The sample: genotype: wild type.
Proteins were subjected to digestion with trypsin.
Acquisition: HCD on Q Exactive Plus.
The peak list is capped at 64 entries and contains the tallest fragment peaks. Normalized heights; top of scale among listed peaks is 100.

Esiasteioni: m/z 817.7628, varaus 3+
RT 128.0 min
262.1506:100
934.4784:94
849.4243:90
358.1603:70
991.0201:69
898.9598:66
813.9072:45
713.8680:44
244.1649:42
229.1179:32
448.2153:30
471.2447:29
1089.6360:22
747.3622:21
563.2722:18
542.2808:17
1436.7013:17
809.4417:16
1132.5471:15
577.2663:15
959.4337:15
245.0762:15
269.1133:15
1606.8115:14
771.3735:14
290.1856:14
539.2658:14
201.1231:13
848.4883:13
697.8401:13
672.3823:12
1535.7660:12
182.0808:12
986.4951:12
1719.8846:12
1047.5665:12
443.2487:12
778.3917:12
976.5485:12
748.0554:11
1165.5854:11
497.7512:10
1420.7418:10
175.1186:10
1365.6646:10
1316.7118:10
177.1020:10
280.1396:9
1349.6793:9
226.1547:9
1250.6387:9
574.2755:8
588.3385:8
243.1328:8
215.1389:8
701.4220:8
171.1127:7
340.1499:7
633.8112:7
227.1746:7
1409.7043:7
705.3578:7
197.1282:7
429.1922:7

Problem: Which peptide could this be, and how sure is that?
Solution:
#1 LDEILAVAAEPTLRPDIADADSR, 99%

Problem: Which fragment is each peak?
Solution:
  175.1186 y1
  262.1506 y2
  448.2153 y4
  747.3622 y7
  959.4337 y9
  713.8680 y13++
  778.3917 y14++
  813.9072 y15++
  849.4243 y16++
  898.9598 y17++
  934.4784 y18++
  991.0201 y19++
  1047.5665 y20++
  229.1179 b2
  358.1603 b3
  471.2447 b4
  1409.7043 y13-NH3
  705.3578 y13-NH3++
  340.1499 b3-H2O
  201.1231 a2
  443.2487 a4
  171.1127 internal-AV
  197.1282 internal-TL-H2O
  215.1389 internal-TL
  227.1746 internal-IL
  243.1328 internal-EI
  245.0762 internal-DE

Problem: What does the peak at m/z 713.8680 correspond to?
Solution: The peak at m/z 713.8680 comes from y13++, that is, the last 13 residues (PTLRPDIADADSR), charge 2+.

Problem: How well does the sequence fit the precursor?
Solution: We calculate m/z 817.7624, so the error is +0.5 ppm.

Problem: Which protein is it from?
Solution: SH3 and multiple ankyrin repeat domains protein 3 (Shank3, Q4ACU6), residues 713 to 735.

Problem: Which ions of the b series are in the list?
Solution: b2, b3 and b4.